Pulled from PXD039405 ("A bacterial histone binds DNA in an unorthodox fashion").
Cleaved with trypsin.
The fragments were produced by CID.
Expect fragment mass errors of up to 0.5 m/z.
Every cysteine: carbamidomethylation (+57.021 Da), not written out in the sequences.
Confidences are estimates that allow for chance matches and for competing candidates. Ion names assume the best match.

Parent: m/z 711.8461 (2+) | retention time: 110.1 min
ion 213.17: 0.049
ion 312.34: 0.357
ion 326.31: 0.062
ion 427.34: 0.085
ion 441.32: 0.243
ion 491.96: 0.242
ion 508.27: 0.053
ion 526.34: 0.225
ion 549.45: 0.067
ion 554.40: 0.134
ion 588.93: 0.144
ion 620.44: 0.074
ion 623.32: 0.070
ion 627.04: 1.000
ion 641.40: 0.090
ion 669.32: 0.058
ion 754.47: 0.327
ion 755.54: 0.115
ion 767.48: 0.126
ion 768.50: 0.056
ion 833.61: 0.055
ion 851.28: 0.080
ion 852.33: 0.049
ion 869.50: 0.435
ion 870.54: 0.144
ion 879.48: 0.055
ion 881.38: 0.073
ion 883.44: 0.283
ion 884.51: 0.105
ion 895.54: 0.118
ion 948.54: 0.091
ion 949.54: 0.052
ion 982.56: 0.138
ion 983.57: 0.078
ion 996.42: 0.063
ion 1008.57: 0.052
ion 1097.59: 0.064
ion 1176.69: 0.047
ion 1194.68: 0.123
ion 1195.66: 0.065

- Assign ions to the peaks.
  * 312.34 = y2 +HR
* 427.34 = y3 +D
* 526.34 = y4 +V
* 641.40 = y5 +D
* 754.47 = y6 +L
* 869.50 = y7 +D
* 982.56 = y8 +I
* 491.96 = y8^2
* 1097.59 = y9 +D
* 549.45 = y9^2
* 1194.68 = y10 +P
* 326.31 = b3 +DLP
* 441.32 = b4 +D
* 554.40 = b5 +I
* 669.32 = b6 +D
* 508.27 = y4-H2O
* 623.32 = y5-H2O
* 1176.69 = y10-H2O
* 588.93 = y10-H2O^2
* 879.48 = b8-H2O
* 755.54 = y6 iso1
* 870.54 = y7 iso1
* 983.57 = y8 iso1
* 1195.66 = y10 iso1

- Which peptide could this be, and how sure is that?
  {"DLPDIDLDVDHR": "99%"}